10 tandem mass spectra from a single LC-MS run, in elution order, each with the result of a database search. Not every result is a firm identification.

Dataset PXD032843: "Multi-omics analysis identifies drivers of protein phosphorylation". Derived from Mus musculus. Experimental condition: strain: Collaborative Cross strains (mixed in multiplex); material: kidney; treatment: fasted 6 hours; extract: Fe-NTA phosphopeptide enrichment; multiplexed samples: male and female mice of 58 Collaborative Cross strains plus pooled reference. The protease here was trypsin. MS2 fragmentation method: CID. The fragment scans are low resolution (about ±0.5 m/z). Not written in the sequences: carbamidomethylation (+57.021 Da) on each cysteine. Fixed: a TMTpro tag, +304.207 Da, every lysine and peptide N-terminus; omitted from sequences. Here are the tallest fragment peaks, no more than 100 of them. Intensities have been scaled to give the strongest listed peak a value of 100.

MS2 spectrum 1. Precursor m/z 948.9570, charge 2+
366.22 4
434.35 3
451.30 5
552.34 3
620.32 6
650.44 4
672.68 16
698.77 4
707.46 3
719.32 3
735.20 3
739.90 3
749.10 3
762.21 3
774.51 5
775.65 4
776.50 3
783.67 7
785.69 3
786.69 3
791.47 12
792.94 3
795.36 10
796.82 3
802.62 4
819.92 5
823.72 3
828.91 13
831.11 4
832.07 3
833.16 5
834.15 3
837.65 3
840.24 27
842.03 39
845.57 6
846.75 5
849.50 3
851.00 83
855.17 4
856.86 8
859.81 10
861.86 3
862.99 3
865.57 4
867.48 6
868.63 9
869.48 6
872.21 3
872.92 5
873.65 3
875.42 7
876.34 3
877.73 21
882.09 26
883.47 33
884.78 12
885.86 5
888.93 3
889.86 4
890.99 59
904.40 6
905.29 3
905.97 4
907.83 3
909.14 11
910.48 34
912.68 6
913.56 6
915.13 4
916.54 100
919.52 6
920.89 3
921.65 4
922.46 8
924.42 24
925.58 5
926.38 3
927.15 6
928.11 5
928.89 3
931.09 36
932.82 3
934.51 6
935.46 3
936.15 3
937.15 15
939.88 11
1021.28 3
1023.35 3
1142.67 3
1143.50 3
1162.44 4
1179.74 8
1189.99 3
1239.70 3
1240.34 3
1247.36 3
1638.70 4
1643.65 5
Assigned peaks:
451.30: y1+
552.34: y2+
795.36: y4+
924.42: y5+
620.32: b3+
707.46: b4+
1179.74: y8-H3PO4+
875.42: b6-H3PO4+
939.88: precursor-H2O++
876.34: b6-H3PO4+ 13C
925.58: y5+ 13C
Best match: EGESS(+79.97)VENETK, moderate, 75%; else EGES(+79.97)SVENETK, very weak, 10%
Positional isomers that this scan does not fully resolve.
Observed mass: 1895.899 Da

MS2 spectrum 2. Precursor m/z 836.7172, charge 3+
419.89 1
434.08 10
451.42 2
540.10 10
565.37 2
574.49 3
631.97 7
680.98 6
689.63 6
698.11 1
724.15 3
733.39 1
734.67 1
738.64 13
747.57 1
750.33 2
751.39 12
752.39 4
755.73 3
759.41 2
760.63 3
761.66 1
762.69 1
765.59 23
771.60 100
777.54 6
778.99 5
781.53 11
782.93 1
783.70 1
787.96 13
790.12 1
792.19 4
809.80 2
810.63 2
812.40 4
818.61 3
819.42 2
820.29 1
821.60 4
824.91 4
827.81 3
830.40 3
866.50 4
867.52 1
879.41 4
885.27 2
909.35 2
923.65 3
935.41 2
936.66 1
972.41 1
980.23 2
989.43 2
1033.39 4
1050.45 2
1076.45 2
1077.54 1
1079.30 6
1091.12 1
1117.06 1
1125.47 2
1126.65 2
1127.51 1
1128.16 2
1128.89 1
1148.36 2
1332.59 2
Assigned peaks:
451.42: y1+
565.37: y2+
751.39: y4+
1033.39: y6+
540.10: b4++
680.98: b6++
738.64: b7++
879.41: b9++
935.41: y6-H3PO4+
1050.45: y7-H3PO4+
724.15: y10-H3PO4++
631.97: b6-H3PO4++
830.40: b9-H3PO4++
923.65: b11-H3PO4++
752.39: y4+ 13C
Best match: EKPDS(+79.97)DDS(+79.97)DGENK, very strong, 99%
Intensity explained: 22%
Backbone bonds with an ion: 6 of 12
Observed mass: 2507.130 Da

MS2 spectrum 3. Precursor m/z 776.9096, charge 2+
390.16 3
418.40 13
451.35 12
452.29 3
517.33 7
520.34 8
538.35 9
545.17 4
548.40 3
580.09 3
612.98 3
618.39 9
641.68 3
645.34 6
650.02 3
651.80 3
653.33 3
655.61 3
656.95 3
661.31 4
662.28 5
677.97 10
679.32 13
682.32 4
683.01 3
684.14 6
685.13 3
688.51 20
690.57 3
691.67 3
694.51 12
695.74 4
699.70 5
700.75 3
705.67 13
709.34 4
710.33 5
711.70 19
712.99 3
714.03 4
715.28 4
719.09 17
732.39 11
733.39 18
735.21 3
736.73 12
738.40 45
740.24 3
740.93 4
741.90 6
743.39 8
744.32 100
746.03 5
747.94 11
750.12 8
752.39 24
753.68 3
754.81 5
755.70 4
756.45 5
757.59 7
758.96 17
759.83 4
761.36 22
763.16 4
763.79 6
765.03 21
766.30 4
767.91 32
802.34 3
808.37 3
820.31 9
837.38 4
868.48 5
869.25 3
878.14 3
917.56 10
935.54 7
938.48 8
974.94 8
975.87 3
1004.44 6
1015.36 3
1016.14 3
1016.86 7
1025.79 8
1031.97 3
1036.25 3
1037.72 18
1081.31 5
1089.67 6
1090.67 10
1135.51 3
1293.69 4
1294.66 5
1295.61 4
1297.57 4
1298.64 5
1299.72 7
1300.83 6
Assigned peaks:
451.35: y1+
538.35: y2+
653.33: y3+
820.31: y4+
1135.51: y7+
418.40: b1+
517.33: b2+
618.39: b3+
733.39: b4+
520.34: y2-H2O+
837.38: y5-H3PO4+
938.48: y6-H3PO4+
917.56: b6-H3PO4+
1004.44: b7-H3PO4+
767.91: precursor-H2O++
452.29: y1+ 13C
Best match: IVTDS(+79.97)DSK, very strong, 99%
Intensity explained: 19%
Backbone bonds with an ion: 7 of 7
Observed mass: 1551.805 Da

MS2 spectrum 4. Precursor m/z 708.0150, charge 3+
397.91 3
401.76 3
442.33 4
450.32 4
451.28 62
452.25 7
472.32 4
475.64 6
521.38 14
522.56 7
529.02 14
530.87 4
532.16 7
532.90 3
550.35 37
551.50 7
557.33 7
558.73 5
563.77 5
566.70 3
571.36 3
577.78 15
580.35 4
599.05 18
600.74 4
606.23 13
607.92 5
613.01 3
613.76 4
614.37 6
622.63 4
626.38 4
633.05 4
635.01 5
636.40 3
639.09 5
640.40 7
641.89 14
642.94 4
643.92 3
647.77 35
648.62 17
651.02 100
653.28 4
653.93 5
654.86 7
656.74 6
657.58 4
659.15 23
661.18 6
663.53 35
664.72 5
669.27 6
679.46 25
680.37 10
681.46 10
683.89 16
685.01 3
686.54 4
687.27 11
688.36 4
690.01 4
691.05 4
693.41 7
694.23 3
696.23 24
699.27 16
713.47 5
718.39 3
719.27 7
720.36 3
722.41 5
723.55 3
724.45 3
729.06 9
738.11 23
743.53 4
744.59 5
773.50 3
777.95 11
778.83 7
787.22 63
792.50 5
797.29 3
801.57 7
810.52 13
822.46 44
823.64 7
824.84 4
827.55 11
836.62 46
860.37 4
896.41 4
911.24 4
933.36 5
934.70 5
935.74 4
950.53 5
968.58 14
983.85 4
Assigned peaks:
451.28: y1+
550.35: y2+
679.46: y3+
810.52: y4+
968.58: y6+
442.33: b1+
521.38: b7++
577.78: b8++
606.23: b9++
836.62: b13++
472.32: b7-H3PO4++
529.02: b8-H3PO4++
557.33: b9-H3PO4++
607.92: b10-H3PO4++
647.77: b10-H2O++
738.11: b12-H3PO4++
777.95: b12-H2O++
827.55: b13-H2O++
787.22: b12++ or b13-H3PO4++
452.25: y1+ 13C
551.50: y2+ 13C
680.37: y3+ 13C
Best match: HGASS(+79.97)GCLGTMEVK, moderate, 65%; else HGAS(+79.97)SGCLGTMEVK, very weak, 35%
Positional isomers that this scan does not fully resolve.
Observed mass: 2121.023 Da

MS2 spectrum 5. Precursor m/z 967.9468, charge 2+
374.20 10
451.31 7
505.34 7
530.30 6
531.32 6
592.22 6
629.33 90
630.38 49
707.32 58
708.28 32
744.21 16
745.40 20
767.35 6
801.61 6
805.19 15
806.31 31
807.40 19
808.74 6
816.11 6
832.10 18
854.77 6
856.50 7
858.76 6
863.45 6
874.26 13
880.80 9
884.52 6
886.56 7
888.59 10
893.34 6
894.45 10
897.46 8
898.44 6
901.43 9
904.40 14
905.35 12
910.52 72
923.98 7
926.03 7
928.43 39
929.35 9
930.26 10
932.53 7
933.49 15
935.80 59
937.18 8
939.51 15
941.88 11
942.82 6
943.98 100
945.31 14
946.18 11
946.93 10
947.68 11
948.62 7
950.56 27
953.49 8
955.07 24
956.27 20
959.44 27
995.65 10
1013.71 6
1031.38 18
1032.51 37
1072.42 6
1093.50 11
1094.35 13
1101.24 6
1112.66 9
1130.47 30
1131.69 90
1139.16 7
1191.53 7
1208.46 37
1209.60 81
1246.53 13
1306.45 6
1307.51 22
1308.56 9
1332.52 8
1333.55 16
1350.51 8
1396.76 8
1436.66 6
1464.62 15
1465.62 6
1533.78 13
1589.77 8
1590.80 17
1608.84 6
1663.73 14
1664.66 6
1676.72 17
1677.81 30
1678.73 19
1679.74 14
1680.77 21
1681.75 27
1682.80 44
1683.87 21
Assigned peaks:
530.30: y4+
629.33: y5+
744.21: y6+
1031.38: y9+
1130.47: y10+
1332.52: y12+
805.19: b4+
904.40: b5+
1191.53: b8+
1306.45: b9+
505.34: b2-H3PO4+
592.22: b3-H3PO4+
707.32: b4-H3PO4+
806.31: b5-H3PO4+
893.34: b6-H3PO4+
1093.50: b8-H3PO4+
1208.46: b9-H3PO4+
1307.51: b10-H3PO4+
630.38: y5+ 13C
708.28: b4-H3PO4+ 13C
807.40: b5-H3PO4+ 13C
1308.56: b10-H3PO4+ 13C
Best match: S(+79.97)MSDVSAEDVQNLR, moderate, 65%; else SMS(+79.97)DVSAEDVQNLR, very weak, 30%
Positional isomers that this scan does not fully resolve.
Observed mass: 1933.879 Da

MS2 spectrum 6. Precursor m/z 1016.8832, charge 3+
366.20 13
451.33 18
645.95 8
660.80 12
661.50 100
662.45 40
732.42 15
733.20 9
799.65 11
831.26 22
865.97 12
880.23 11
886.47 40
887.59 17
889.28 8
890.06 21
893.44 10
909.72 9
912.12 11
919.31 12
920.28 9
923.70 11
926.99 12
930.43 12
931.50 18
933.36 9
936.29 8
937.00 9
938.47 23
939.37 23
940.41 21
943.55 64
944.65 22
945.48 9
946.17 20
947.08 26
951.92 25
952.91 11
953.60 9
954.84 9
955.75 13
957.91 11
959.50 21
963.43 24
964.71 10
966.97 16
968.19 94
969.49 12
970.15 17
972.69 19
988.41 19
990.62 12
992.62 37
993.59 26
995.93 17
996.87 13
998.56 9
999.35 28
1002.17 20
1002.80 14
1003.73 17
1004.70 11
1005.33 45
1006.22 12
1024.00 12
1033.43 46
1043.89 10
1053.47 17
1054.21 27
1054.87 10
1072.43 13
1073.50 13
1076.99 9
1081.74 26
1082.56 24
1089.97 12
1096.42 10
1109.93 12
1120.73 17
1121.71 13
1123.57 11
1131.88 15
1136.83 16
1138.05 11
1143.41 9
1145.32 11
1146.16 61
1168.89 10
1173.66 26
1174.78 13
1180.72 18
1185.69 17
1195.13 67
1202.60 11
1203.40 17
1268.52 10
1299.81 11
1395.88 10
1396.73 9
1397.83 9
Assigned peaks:
451.33: y1+
661.50: y3+
732.42: y4+
886.47: y6+
943.55: y7+
1072.43: y8+
1173.66: y9+
1202.60: y21++
930.43: b6+
938.47: b15++
1053.47: b17++
1299.81: b23++
1033.43: b18-H3PO4++
662.45: y3+ 13C
887.59: y6+ 13C
944.65: y7+ 13C
1174.78: y9+ 13C
Best match: SPRPTSAPAIAQS(+79.97)QVTEGPGAPIK, strong, 95%
Intensity explained: 26%
Backbone bonds with an ion: 9 of 23
Observed mass: 3047.628 Da

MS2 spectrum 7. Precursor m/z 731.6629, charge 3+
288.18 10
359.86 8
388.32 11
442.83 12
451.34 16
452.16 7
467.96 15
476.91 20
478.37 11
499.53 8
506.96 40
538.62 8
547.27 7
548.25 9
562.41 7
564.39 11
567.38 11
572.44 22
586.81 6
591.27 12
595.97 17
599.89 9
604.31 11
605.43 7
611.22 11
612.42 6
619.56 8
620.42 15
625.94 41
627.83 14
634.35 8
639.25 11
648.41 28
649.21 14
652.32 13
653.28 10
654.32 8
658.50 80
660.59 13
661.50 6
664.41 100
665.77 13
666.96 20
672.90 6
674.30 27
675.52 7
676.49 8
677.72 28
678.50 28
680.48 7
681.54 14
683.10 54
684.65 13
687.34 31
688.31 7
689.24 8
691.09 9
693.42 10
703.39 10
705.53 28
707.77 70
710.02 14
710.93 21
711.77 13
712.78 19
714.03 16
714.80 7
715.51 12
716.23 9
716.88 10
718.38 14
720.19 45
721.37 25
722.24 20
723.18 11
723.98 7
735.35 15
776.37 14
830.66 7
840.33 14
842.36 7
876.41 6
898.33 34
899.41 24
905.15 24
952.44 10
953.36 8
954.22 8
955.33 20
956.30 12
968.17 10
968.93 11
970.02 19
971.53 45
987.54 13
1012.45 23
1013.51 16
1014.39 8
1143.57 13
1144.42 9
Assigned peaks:
591.27: y7++
619.56: y8++
648.41: y9++
604.31: b3+
735.35: b4+
898.33: b5+
955.33: b6+
1012.45: b7+
506.96: b7++
1143.57: b8+
572.44: b8++
952.44: y6-H3PO4+
664.41: b10-H3PO4++
899.41: b5+ 13C
953.36: y6-H3PO4+ 13C
956.30: b6+ 13C
1013.51: b7+ 13C
1144.42: b8+ 13C
Best match: LADMYGGMDS(+79.97)DKDS, strong, 85%
Intensity explained: 24%
Backbone bonds with an ion: 6 of 13
Observed mass: 2191.967 Da

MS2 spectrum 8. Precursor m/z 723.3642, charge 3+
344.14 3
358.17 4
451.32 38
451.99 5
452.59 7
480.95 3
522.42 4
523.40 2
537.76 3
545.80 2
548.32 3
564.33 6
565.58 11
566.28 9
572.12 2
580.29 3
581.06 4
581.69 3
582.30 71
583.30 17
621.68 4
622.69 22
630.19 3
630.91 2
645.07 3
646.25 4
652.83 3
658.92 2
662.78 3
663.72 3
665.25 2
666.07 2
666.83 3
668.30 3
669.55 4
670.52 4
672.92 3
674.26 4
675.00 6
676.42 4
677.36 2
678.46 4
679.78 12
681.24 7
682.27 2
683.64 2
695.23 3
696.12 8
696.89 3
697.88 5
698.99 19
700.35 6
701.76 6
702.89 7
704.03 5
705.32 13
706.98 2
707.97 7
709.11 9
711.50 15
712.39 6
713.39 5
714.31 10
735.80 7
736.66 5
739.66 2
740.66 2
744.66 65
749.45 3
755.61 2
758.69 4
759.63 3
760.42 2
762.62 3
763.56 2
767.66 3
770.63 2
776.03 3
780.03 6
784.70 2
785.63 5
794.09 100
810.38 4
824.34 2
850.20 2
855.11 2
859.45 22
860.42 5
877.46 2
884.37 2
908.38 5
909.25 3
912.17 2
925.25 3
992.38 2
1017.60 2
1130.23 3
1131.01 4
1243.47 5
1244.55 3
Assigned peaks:
451.32: y1+
582.30: y2+
646.25: b3+
565.58: b7++
1243.47: b8+
622.69: b8++
679.78: b9++
744.66: b10++
794.09: b11++
859.45: b12++
548.32: b3-H3PO4+
583.30: y2+ 13C
1244.55: b8+ 13C
Best match: SS(+79.97)SQENLLDEVMK, weak, 50%; else SSS(+79.97)QENLLDEVMK, very weak, 25%; else S(+79.97)SSQENLLDEVMK, very weak, 25%
Positional isomers that this scan does not fully resolve.
Observed mass: 2167.071 Da

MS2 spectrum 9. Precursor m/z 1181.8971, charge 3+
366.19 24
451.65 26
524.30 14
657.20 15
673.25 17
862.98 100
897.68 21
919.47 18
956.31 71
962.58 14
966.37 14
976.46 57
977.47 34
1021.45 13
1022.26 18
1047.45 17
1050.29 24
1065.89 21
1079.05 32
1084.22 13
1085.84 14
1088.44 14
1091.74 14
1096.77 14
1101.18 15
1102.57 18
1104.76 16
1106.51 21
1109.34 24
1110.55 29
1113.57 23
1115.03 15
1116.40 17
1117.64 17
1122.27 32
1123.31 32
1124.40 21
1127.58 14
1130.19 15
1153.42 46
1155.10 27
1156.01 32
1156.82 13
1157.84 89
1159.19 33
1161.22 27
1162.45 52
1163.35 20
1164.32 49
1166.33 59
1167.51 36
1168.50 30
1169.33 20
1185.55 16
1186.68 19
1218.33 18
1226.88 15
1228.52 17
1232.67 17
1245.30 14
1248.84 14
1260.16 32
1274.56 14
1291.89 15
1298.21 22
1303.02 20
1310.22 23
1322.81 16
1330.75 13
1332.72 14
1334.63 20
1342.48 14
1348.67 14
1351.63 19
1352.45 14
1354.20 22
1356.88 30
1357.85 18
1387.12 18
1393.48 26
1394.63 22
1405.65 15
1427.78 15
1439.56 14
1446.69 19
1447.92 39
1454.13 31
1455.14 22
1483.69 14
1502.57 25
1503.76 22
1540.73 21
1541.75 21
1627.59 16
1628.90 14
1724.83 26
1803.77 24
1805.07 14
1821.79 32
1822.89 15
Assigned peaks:
524.30: y4+
976.46: y8+
1047.45: y9+
1502.57: y14+
1161.22: y22++
1291.89: y24++
1427.78: y27++
962.58: b7+
1540.73: b12+
1021.45: b17++
1050.29: b18++
1079.05: b19++
1162.45: b20++
1446.69: b26++
956.31: b16-H2O++
977.47: y8+ 13C
1503.76: y14+ 13C
1541.75: b12+ 13C
Best match: QSGLGSQCTGLFSTTVLGGS(+79.97)SSAPNLQDYAR, very weak, 30%; else QSGLGSQCTGLFSTTVLGGSSS(+79.97)APNLQDYAR, very weak, 25%; else QSGLGSQCTGLFSTTVLGGSS(+79.97)SAPNLQDYAR, very weak, 25%
Positional isomers that this scan does not fully resolve.
Observed mass: 3542.669 Da

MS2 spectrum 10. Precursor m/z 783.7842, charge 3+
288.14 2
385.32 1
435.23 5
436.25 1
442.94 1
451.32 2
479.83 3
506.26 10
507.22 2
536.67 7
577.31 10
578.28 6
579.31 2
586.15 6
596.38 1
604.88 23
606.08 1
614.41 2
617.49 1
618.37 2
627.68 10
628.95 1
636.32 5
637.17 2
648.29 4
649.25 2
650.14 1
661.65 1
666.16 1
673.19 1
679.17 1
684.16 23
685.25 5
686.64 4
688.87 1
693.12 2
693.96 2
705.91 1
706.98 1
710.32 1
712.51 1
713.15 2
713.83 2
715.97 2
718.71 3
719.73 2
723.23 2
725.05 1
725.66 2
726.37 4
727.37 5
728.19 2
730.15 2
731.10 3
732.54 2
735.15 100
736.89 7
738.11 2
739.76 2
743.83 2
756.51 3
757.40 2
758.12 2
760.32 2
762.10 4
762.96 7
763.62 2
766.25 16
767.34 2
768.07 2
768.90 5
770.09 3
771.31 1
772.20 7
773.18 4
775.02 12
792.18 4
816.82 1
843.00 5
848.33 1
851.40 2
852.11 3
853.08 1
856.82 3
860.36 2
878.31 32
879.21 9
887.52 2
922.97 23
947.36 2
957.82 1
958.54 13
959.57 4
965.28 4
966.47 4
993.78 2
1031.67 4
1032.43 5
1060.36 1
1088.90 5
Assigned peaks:
435.23: y3+
506.26: y4+
577.31: y5+
648.29: y6+
878.31: y8+
958.54: b6+
922.97: b15++
627.68: b9-H2O++
684.16: b10-H2O++
436.25: y3+ 13C
507.22: y4+ 13C
649.25: y6+ 13C
879.21: y8+ 13C
959.57: b6+ 13C
Best match: QLALEVIVTLSETAAAM(+15.99)LR, very strong, 99%
Intensity explained: 28%
Backbone bonds with an ion: 6 of 18
Observed mass: 2348.331 Da